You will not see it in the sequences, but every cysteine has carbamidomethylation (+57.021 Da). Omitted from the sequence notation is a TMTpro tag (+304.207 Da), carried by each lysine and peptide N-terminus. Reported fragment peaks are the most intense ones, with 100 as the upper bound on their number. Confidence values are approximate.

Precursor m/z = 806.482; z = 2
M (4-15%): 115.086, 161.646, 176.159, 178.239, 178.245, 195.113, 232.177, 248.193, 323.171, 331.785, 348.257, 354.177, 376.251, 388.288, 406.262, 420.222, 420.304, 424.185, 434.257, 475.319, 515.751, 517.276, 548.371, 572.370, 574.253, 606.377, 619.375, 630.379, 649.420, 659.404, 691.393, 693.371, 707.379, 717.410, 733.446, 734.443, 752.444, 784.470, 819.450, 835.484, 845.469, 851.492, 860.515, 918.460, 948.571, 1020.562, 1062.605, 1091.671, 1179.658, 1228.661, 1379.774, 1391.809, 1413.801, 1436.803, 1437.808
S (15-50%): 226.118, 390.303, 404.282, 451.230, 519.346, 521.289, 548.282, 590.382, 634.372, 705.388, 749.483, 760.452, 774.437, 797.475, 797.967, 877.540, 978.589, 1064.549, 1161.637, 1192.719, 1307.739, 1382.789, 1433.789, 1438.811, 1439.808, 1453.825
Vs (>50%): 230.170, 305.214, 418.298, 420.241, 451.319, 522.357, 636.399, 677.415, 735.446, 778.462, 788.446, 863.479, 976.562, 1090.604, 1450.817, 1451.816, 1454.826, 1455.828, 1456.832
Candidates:
1) DTLTQLNAK (confidence 99%)
Mods: only the fixed ones
Molecular formula: C58[13C]14H124N14[15N]4O22
Monoisotopic mass: 1610.9489 Da
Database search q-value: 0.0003
From protein: Utrophin (UTRN, P46939)
Protein positions: 1948-1956
Organism: Homo sapiens
Order taken from the database: none
Peak assignments: whole tag (305.214) | b1 (420.241) | y1 (451.319) | b2 (521.289) | y2 (522.357) | a3 (606.377) | y3-NH3 (619.375) | b3 (634.372) | y3 (636.399) | b4-H2O (717.410) | y4 (749.483) | parent-H2O(2+) (797.475) | parent-NH3(2+) (797.967) | a5 (835.484) | b5-H2O (845.469) | y5-NH3 (860.515) | b5 (863.479) | y5 (877.540) | a6 (948.571) | b6 (976.562) | y6 (978.589) | a7 (1062.605) | b7 (1090.604) | y7 (1091.671) | b8 (1161.637) | y8 (1192.719)

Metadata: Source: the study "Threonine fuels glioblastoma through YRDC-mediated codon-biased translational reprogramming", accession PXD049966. The specimen is from Homo sapiens. Cell pellets lysed in NP-40 buffer with protease and phosphatase inhibitors; 50 µg protein trypsin-digested, TMTpro labelled, fractionated, and analysed on an Orbitrap Fusion Lumos with MS2 acquisition. Recorded for this sample: strain: GSC456; material: glioblastoma stem cells; health: glioblastoma; fraction: 04. The enzyme used for digestion was trypsin. The peptide ions were fragmented by HCD; the mass spectrometer was Orbitrap Fusion Lumos.